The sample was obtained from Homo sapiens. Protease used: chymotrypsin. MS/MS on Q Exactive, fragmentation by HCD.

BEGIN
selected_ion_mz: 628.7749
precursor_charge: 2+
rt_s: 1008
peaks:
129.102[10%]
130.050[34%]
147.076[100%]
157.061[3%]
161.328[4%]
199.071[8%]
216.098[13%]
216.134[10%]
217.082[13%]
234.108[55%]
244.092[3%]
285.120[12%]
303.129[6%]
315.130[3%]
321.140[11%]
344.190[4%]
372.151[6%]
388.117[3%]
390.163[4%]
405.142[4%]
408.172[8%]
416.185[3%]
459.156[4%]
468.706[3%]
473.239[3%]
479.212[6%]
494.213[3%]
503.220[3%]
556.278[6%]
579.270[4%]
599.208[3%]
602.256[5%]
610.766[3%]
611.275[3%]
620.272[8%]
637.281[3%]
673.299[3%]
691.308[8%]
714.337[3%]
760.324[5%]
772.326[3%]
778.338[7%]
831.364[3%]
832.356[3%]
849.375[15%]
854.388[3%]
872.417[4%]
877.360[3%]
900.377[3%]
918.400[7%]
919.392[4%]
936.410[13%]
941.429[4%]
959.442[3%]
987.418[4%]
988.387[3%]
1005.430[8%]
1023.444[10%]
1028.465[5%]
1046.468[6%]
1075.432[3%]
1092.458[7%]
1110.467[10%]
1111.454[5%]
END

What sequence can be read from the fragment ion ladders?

Precursor m/z 628.7749 at 2+ works out to 1255.535 Da neutral mass.

y series, read from the C-terminus, starting from water plus a proton (19.018):
y1 147.076: +128.058 = Q
y2 234.108: +87.032 = S
y3 321.140: +87.032 = S
y4 408.172: +87.032 = S
y5 479.212: +71.040 = A
y7 637.281: +158.069 = possibly A + S, or G + T
Subtract the last y ion from the whole peptide (MH+): 619.26 = residues left unassigned

Series: b; read from: N-terminus; start: a proton (1.007):
b2 216.134: +215.127 = possibly K + S
b3 344.190: +128.056 = Q
b4 473.239: +129.049 = E
b5 620.272: +147.033 = M(+15.99)
b6 691.308: +71.036 = A
b7 778.338: +87.030 = S
b8 849.375: +71.037 = A
b9 936.410: +87.035 = S
b10 1023.444: +87.034 = S
b11 1110.467: +87.023 = S
From the last b ion up to MH+ less water: 128.06 = Q

The steps fix (215.127 Da)QEM[Oxidation]ASASSSQ, where a mass stands for residues that they leave open.

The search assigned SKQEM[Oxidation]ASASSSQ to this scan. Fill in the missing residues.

The gap of 215.127 is SK, calculated 215.127.
Calculated mass 1255.535 Da; observed 1255.535 Da.

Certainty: near certain, 99%
Fragment ions: 130.050: y1-NH3, 147.076: y1, 216.098: y2-H2O, 216.134: b2, 217.082: y2-NH3, 234.108: y2, 303.129: y3-H2O, 321.140: y3, 344.190: b3, 390.163: y4-H2O, 405.142: int(QEM[Oxidation]), 408.172: y4, 416.185: b8-H2O 2+, 468.706: b9 2+, 473.239: b4, 479.212: y5, 503.220: b10-H2O 2+, 602.256: b5-H2O, 620.272: b5, 637.281: y7, 673.299: b6-H2O, 691.308: b6, 714.337: b7-CH4SO, 760.324: b7-H2O, 778.338: b7, 831.364: b8-H2O, 832.356: b8-NH3, 849.375: b8, 918.400: b9-H2O, 919.392: b9-NH3, 936.410: b9, 959.442: b10-CH4SO, 1005.430: b10-H2O, 1023.444: b10, 1046.468: b11-CH4SO, 1092.458: b11-H2O, 1110.467: b11